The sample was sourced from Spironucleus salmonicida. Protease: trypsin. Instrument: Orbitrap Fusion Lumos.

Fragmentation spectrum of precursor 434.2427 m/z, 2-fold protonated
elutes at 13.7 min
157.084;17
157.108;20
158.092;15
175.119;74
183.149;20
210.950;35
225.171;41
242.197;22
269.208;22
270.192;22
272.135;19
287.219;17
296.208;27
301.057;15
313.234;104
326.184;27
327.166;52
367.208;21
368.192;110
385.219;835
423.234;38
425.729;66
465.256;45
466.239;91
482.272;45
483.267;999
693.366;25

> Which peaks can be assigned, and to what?
175.119 → y1
483.267 → y4
270.192 → b2
385.219 → b3
482.272 → b4
693.366 → b6
157.108 → y1-H2O
158.092 → y1-NH3
272.135 → y2-NH3
465.256 → y4-H2O
466.239 → y4-NH3
367.208 → b3-H2O
368.192 → b3-NH3
242.197 → a2
425.729 → prec-NH3^2

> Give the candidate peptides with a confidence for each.
RIDPPNR 0.95

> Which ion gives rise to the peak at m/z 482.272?
At m/z 482.272: b4, corresponding to the first 4 residues (RIDP), charge 1+.

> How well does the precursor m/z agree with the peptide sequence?
theoretical_mz=434.2434; error=-1.6 ppm.